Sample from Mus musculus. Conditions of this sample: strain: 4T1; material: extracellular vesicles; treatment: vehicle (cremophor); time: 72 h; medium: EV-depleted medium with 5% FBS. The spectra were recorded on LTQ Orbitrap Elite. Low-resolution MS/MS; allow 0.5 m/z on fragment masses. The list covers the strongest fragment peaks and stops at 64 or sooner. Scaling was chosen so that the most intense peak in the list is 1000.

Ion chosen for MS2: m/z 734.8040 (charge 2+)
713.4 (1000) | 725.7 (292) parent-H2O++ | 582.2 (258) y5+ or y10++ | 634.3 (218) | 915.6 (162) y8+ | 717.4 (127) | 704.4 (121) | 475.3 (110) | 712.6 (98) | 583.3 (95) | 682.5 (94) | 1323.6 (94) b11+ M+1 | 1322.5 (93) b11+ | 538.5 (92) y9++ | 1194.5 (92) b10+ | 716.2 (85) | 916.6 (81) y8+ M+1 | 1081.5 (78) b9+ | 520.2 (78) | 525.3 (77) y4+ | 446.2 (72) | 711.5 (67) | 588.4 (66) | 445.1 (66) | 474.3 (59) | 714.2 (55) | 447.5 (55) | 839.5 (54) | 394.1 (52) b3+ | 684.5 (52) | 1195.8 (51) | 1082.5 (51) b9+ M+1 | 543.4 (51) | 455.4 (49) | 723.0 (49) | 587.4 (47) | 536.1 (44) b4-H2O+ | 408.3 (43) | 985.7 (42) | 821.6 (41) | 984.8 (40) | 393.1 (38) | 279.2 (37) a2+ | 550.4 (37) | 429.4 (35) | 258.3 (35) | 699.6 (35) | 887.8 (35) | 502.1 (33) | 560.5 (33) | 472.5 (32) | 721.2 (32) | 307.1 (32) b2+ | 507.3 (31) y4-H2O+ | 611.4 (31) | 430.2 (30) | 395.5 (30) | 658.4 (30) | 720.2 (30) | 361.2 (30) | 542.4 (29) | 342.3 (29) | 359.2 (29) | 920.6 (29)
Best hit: [Ammonia-loss]-C[Carbamidomethyl]YSC[Carbamidomethyl]GEFGHIQK (prob. 0.99)
Chemical formula: C63H89N17O20S2
Precursor mass error: +1.6 ppm
Protein: CCHC-type zinc finger nucleic acid binding protein (Cnbp, P53996)
Residues: 120-131
Neutral mass: 1467.593 Da
Residues whose order the peaks leave open: C1-Y2, G5-G8